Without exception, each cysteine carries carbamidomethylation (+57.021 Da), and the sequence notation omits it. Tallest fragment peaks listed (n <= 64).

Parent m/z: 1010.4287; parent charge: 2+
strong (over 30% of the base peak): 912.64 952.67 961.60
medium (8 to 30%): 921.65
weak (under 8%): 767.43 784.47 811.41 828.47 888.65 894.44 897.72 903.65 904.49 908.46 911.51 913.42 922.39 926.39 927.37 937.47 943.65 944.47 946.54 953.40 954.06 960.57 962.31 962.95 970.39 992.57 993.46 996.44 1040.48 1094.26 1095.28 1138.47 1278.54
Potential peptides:
1. NSLETVGT[Phospho]PDS[Phospho]GRGRGEK, 0.40
2. NS[Phospho]LETVGTPDS[Phospho]GRGRGEK, 0.35
3. NSLET[Phospho]VGTPDS[Phospho]GRGRGEK, 0.10
Source protein: Synaptotagmin-7 (Syt7, Q9R0N7)
Species: Mus musculus
Peak annotations (best match): 926.39 -> y8; 1138.47 -> y10; 953.40 -> y17^2; 1094.26 -> b10; 1040.48 -> y10-H3PO4; 1278.54 -> y12-H3PO4; 784.47 -> b8-H3PO4; 962.31 -> b9-NH3; 996.44 -> b10-H3PO4; 888.65 -> b17-H3PO4^2; 961.60 -> prec-H3PO4^2; 927.37 -> y8+i; 1095.28 -> b10+i

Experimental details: The sample under study is from Mus musculus. Experimental condition: material: hippocampus; time: 9 months of age; extract: TiO2-enriched phosphopeptides. The enzyme used for digestion was trypsin. MS/MS on LTQ Orbitrap Elite, fragmentation by CID. MS2 resolution: low (0.5 m/z tolerance).